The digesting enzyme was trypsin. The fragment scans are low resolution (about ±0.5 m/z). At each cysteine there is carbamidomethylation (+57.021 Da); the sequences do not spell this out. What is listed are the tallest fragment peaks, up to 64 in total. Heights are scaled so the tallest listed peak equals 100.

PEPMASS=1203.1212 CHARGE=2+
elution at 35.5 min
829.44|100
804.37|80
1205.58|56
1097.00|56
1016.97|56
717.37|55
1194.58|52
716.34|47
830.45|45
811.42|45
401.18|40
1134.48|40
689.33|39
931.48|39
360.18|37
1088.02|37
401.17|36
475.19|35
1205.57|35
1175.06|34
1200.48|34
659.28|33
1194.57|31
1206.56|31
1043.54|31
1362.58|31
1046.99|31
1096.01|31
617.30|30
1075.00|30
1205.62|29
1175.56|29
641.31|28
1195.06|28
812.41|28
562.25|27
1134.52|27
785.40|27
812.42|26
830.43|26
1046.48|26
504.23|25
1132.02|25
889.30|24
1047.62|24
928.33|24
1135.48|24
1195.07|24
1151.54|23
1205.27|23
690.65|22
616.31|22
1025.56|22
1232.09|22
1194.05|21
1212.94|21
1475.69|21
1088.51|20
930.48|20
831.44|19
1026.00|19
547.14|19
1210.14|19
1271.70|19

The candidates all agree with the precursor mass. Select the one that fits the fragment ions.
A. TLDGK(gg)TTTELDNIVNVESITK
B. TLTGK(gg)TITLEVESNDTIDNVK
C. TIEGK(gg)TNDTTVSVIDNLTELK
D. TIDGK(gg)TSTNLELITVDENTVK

B
Match counts for b and y ions: 6 for A, 15 for B, 8 for C and 4 for D.

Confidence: 99%
Labelled peaks: 360.18: y3, 475.19: y4, 689.33: y6, 804.37: y7, 1134.48: y10, 617.30: y11++, 1362.58: y12, 1475.69: y13, 1016.97: y17++, 1096.01: y19++, 716.34: b6, 829.44: b7, 930.48: b8, 1043.54: b9, 1271.70: b11, 811.42: b7-H2O, 1025.56: b9-H2O, 1194.05: p-H2O++, 830.43: b7 M+1